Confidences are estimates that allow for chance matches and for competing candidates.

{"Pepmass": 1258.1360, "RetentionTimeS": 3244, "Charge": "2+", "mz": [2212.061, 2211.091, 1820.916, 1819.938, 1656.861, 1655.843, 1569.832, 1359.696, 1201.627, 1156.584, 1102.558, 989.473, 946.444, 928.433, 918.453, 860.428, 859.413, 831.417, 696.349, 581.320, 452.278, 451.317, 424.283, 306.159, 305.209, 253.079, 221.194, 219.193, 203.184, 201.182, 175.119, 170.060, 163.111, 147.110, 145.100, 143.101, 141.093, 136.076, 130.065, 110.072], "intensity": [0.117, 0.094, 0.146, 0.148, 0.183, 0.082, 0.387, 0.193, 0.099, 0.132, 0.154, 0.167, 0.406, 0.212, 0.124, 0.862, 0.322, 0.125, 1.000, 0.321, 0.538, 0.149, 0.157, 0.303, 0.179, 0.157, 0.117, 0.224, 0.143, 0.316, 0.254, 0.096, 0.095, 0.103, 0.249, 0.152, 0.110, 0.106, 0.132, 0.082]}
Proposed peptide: (+304.21)-FEDYSPIGTVIEPNTLEMR - almost certain, 99%
Theoretical neutral mass: 2514.2619 Da; Share of listed intensity explained: 70%; Bond coverage: 12 of 18; From protein: Fibronectin type-III domain-containing protein (C7M84_009145, A0A3R7PHX2); Location: 296-314; Neutral mass: 2514.257 Da; Order not shown by the fragments: P6-I7, G8-T9, P13-E17
Explained peaks: Y immonium at 136.076; y1 at 175.119; y2 at 306.159; a1 at 424.283; b1 at 452.278; b2 at 581.320; b3 at 696.349; a4 at 831.417; b4 at 859.413; y7 at 860.428; a5 at 918.453; b5-H2O at 928.433; b5 at 946.444; y8 at 989.473; y9 at 1102.558; b7 at 1156.584; y10 at 1201.627; y12 at 1359.696; y14 at 1569.832; b12 at 1655.843; y15 at 1656.861; y16 at 1819.938

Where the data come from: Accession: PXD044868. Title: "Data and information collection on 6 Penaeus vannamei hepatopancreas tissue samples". The specimen is from Penaeus vannamei. The sample: material: hepatopancreas; treatment: white spot syndrome virus infection; time: 12 h post infection. Protease: trypsin. Spectra from Q Exactive HF.